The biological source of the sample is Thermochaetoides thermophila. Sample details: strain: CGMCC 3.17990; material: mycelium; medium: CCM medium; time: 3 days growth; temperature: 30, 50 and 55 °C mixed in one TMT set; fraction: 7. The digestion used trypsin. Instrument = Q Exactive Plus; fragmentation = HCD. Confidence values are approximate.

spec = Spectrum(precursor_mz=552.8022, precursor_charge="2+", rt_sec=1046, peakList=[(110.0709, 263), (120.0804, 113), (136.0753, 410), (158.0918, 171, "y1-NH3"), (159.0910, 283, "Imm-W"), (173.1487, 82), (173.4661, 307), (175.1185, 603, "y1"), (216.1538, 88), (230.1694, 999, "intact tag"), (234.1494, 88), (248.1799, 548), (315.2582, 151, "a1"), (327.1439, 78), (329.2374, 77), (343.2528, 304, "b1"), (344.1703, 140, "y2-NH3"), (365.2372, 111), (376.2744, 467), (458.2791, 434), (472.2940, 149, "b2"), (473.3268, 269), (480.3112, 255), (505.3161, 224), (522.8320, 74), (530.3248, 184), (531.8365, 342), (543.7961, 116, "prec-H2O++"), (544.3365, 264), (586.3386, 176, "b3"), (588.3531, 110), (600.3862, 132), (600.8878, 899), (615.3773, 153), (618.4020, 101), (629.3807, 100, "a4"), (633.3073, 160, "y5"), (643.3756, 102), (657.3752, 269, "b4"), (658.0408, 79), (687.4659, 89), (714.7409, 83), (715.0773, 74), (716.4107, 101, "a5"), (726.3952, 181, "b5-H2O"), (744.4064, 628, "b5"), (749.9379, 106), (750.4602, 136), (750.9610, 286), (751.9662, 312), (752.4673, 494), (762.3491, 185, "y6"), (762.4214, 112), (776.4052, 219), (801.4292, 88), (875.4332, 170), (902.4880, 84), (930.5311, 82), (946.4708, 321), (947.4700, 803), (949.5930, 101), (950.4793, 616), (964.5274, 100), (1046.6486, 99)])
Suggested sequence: (tmt)-LENASWR
Assignment confidence: 99%
Matched intensity: 31%
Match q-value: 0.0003
Protein match: Nitrogen regulatory protein areA GATA-like domain-containing protein (CTHT_0059770, G0SEU8)
Protein positions: 233-239
Species: Chaetomium thermophilum
Neutral mass: 1103.590 Da
Order not shown by the fragments: none